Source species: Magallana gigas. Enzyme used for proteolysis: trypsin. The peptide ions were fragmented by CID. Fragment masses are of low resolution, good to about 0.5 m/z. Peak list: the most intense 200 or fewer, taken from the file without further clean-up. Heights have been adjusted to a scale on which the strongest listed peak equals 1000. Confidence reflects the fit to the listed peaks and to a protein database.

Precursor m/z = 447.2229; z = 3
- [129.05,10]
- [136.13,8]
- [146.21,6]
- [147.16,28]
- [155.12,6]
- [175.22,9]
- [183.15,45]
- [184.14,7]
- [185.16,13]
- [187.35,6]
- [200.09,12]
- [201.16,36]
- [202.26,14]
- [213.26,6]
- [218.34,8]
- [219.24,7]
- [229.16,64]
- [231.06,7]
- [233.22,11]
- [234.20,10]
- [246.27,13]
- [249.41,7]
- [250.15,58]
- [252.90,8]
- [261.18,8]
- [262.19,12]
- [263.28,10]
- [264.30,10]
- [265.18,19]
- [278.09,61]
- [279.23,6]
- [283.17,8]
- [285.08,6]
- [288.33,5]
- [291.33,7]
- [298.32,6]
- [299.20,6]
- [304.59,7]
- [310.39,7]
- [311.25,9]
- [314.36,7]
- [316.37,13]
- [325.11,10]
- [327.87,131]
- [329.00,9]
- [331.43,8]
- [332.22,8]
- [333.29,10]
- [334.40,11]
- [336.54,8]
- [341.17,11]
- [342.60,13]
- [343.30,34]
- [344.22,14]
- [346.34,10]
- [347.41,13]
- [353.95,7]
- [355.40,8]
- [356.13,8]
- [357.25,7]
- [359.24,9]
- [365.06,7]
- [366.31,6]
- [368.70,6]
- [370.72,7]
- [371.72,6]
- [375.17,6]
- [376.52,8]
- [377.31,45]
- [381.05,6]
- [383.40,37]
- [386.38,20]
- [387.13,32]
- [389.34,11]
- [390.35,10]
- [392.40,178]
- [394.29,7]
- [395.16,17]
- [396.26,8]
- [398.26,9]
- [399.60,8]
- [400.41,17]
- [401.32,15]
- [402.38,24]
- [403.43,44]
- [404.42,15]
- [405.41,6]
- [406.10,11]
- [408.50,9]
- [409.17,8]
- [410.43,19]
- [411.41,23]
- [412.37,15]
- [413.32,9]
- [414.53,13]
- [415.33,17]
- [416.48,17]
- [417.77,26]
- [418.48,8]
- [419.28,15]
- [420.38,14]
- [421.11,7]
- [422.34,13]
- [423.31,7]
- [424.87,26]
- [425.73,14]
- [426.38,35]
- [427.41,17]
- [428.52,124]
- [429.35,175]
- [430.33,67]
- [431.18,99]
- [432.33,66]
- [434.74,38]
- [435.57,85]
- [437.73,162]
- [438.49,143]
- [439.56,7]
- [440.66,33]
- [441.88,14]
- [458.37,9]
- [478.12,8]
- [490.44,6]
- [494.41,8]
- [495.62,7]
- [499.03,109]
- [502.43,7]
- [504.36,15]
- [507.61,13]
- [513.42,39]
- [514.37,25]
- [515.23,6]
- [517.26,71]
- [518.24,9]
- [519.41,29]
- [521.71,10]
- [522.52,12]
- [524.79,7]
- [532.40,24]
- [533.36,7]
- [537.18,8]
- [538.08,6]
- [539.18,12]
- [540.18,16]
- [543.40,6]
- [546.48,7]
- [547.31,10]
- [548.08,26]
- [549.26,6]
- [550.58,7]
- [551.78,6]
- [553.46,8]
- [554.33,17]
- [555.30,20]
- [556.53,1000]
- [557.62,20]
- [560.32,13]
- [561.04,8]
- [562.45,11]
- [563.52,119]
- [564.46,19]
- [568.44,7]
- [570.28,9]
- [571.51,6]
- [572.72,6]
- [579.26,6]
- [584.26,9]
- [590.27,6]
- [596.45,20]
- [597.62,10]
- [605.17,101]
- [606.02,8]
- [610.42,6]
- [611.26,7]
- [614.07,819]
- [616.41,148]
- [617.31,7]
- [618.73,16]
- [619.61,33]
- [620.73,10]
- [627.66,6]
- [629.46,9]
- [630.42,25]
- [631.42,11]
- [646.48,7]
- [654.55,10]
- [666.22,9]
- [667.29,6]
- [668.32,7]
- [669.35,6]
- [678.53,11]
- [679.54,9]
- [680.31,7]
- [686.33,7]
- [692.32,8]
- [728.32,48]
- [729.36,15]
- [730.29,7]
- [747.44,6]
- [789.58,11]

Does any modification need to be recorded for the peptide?
None.

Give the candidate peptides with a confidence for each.
1) IDDNVEPERPR	0.90

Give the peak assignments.
a2 201.16; b2 229.16; y5²⁺ 327.87; y6²⁺ or b7²⁺ 392.40; y3 428.52; y8²⁺ 499.03; y9²⁺ 556.53; y10-H2O²⁺ or y10-NH3²⁺ 605.17; y10²⁺ 614.07